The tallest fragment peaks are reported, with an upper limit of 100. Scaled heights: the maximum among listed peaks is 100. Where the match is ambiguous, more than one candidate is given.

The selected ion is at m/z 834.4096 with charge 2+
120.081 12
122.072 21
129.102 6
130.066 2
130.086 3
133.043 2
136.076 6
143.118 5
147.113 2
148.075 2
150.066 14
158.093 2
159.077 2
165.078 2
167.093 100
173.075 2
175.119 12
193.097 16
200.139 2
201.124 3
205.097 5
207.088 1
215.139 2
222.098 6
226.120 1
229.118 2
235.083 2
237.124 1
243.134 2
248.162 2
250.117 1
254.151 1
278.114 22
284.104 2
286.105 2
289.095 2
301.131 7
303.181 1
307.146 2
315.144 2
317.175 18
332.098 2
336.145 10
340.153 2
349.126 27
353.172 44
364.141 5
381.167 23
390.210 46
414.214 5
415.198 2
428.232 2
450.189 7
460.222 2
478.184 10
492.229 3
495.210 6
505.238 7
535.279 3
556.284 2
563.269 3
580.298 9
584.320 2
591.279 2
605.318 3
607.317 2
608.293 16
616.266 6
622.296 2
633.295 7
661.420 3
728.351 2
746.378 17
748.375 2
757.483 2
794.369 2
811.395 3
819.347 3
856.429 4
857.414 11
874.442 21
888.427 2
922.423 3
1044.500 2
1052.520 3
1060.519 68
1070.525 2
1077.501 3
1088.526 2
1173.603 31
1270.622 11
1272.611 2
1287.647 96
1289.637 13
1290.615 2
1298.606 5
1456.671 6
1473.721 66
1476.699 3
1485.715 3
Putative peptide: H(+57.02)WNIWQIQDSAGR 45%; alternatively (+57.02)-HWNIWQIQDSAGR 45%
Observed mass: 1666.805 Da
Fragment assignments (first sequence): 158.093 y_1-NH3+, 159.077 internal SA, 167.093 a_1+, 175.119 y_1+, 301.131 internal WN, 303.181 y_3+, 315.144 internal WQ, 353.172 a_2+, 381.167 b_2+, 390.210 y_4+, 414.214 internal WNI, 428.232 internal IWQ, 478.184 b_3-NH3+, 495.210 b_3+, 505.238 y_5+, 556.284 internal WQIQ, 580.298 a_4+, 608.293 b_4+, 616.266 y_6-NH3+, 633.295 y_6+, 746.378 y_7+, 794.369 b_5+, 856.429 y_8-H2O+, 857.414 y_8-NH3+, 874.442 y_8+, 922.423 b_6+, 1060.519 y_9+, 1173.603 y_10+, 1270.622 y_11-NH3+, 1287.647 y_11+, 1473.721 y_12+

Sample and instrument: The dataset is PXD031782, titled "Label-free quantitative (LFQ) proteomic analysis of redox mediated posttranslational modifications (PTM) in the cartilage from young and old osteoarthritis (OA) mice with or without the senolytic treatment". Species of origin: Mus musculus. Recorded for this sample: strain: C57BL/6; material: knee joint cartilage; health: osteoarthritis (anterior cruciate ligament transection). Cleaved with trypsin. MS instrument: Q Exactive HF.